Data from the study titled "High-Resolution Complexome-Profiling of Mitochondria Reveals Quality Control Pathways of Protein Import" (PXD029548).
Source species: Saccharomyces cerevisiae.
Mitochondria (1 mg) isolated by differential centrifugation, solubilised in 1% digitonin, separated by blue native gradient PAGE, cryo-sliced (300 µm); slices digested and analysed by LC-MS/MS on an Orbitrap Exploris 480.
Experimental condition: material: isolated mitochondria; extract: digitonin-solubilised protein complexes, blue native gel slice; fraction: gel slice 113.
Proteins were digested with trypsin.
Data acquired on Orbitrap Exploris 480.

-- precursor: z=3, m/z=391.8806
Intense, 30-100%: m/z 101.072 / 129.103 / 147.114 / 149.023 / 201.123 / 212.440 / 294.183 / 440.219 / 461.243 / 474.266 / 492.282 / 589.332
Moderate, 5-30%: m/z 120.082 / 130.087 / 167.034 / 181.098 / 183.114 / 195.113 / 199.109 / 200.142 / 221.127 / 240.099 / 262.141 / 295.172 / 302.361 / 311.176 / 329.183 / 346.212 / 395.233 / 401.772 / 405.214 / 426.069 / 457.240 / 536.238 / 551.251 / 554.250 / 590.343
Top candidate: KAEQQPPTFK
Assignment confidence: 0.99
Mods: none
Precursor mass error: +0.8 ppm
Backbone bonds with an ion: 8 of 9
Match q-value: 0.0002
Observed mass: 1172.620 Da
Order not shown by the fragments: K1-A2
Peak assignments: 101.072 imm. Q, 120.082 imm. F, 129.103 y1-H2O, 130.087 y1-NH3, 147.114 y1, 181.098 PT-H2O internal, 183.114 b2-NH3, 195.113 PP internal, 199.109 PT internal, 200.142 b2, 294.183 y2, 295.172 y5++, 311.176 b3-H2O, 329.183 b3, 395.233 y3, 440.219 b4-NH3, 457.240 b4, 474.266 y4-H2O, 492.282 y4, 589.332 y5